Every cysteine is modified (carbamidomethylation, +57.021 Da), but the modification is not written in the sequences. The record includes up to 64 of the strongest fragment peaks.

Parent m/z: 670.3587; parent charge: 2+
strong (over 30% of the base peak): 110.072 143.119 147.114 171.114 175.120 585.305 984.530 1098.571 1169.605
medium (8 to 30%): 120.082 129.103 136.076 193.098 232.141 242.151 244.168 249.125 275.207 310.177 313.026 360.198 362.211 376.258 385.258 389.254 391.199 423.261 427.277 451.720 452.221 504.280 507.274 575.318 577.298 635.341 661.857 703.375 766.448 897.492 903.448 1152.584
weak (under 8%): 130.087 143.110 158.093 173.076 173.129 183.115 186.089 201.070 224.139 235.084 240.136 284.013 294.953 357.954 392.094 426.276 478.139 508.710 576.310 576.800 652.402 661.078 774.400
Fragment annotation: y1 (147.114), y2 (275.207), y3 (376.258), y5 (652.402), y6 (766.448), y7 (897.492), y8 (984.530), y9 (1098.571), y10 (1169.605), y10++ (585.305), b2 (171.114), b3 (242.151), y1-H2O (129.103), y1-NH3 (130.087), y10-NH3 (1152.584), y10-NH3++ (576.800), b3-H2O (224.139), a2 (143.119), int AN-CO (158.093), int AN (186.089), int NYL (391.199), imm. Y (136.076), y10-NH3++ 13C (577.298)
Top hit: AVANSMNYLTKK
Assignment confidence: 99%
PTMs: none | Theoretical neutral mass: 1338.6966 Da | Error: +4.7 ppm | Matched intensity: 58% | Protein: UDP-glucose:glycoprotein glucosyltransferase 1 (UGGT1, Q9NYU2) | Position in protein: 734-745 | Organism: Homo sapiens | Precursor neutral mass: 1338.703 Da | Residues the ladder does not order: A1-V2, Y8-L9

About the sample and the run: In terms of species, the sample is from Homo sapiens. Peptide fragmentation: HCD.